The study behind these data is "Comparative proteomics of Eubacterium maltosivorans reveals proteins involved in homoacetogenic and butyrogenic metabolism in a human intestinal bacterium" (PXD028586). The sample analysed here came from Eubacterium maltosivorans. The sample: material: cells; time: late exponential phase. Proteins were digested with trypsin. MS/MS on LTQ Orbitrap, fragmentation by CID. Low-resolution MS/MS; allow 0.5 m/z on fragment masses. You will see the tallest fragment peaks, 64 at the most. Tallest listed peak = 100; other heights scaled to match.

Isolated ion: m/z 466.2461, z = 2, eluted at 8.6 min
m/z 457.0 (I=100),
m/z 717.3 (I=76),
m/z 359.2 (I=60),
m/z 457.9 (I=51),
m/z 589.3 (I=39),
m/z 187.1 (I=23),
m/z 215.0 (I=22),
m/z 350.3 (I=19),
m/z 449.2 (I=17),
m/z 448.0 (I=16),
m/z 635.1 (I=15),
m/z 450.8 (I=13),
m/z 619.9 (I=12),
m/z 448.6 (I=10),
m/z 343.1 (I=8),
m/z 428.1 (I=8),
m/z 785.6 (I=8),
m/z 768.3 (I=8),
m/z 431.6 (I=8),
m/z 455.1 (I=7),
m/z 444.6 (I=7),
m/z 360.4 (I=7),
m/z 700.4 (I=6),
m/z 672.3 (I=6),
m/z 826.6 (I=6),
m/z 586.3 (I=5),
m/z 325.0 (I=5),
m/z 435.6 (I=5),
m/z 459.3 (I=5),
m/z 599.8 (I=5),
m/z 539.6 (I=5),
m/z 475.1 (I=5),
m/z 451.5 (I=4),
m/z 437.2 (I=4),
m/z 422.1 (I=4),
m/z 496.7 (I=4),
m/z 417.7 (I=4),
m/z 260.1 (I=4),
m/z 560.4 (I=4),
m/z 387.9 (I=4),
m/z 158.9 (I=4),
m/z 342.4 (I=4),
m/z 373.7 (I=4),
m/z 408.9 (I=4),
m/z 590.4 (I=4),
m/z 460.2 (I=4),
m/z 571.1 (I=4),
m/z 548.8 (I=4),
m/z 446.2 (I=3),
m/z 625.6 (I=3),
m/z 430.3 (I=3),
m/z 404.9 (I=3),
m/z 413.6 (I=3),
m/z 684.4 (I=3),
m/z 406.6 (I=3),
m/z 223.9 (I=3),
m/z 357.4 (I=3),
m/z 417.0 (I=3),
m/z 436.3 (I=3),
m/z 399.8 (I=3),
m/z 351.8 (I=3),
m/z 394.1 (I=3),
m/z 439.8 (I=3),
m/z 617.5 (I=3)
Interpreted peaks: 260.1 -> y2 +LK; 589.3 -> y5 +NTN; 717.3 -> y6 +Q; 359.2 -> y6++; 215.0 -> b2 +DV; 343.1 -> b3 +Q; 672.3 -> b6 +NTN; 350.3 -> y6-H2O++; 768.3 -> b7-NH3; 187.1 -> a2; 590.4 -> y5 M+1
Suggested sequence: DVQNTNLK, probability 99%
Molecular formula: C38H66N12O15
Theoretical neutral mass: 930.4771 Da
Explained intensity: 39%
Bonds covered: 3 of 7
Source protein: Acetolactate synthase (ilvB, A0A4P9CD69)
Observed mass: 930.478 Da